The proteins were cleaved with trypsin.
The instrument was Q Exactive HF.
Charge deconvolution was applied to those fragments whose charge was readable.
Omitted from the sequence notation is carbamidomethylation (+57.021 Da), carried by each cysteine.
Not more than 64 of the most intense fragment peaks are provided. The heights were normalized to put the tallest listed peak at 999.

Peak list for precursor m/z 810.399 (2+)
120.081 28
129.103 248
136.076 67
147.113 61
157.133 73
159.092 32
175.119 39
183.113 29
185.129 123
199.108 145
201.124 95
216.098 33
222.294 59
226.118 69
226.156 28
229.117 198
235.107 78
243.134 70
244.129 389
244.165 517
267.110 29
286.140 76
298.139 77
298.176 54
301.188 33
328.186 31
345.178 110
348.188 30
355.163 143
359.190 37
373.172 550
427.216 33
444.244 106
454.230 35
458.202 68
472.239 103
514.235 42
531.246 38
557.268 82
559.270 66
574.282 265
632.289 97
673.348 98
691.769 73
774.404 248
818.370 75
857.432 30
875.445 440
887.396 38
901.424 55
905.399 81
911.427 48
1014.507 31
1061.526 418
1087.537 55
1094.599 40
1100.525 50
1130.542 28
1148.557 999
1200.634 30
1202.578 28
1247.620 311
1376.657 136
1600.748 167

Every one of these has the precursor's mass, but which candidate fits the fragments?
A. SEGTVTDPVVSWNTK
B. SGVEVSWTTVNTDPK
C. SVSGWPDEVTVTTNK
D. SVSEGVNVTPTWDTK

B = SGVEVSWTTVNTDPK.

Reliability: 0.99
Peaks accounted for: y1-18 (129.103), y1 (147.113), immonium W (159.092), internal TV-18 (183.113), internal TV (201.124), internal NT (216.098), b3-18 (226.118), y2-18 (226.156), internal VE (229.117), b3 (244.129), y2 (244.165), internal GVE (286.140), internal VEV (328.186), a4 (345.178), b4-18 (355.163), y3 (359.190), b4 (373.172), a5 (444.244), b5-18 (454.230), b5 (472.239), b6 (559.270), y5 (574.282), y6 (673.348), y7 (774.404), y8-18 (857.432), y8 (875.445), y9 (1061.526), y10-18 (1130.542), y10 (1148.557), y11 (1247.620)